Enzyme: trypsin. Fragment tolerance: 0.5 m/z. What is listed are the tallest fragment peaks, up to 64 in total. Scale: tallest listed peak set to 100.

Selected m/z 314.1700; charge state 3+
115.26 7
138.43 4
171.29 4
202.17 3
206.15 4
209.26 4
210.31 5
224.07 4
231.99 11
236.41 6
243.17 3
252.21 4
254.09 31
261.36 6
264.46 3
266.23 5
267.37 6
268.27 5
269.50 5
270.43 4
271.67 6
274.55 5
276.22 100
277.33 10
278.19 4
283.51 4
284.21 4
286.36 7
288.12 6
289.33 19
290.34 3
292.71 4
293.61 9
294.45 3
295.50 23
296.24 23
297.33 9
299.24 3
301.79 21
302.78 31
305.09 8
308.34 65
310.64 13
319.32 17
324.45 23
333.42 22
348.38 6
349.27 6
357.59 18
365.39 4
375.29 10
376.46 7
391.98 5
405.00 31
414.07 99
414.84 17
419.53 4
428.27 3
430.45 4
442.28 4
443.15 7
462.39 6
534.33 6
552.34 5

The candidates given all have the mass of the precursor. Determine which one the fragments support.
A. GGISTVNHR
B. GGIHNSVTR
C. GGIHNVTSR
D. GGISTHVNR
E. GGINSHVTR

Choose B, GGIHNSVTR. How many b and y ions match? 4 for A, 12 for B, 8 for C, 6 for D and 9 for E.

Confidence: 99%
Ion assignments: 276.22 y2 | 375.29 y3 | 231.99 y4++ | 357.59 y6++ | 414.07 y7++ | 295.50 y8+++ | 333.42 b7++ | 324.45 b7-H2O++ | 308.34 precursor-H2O+++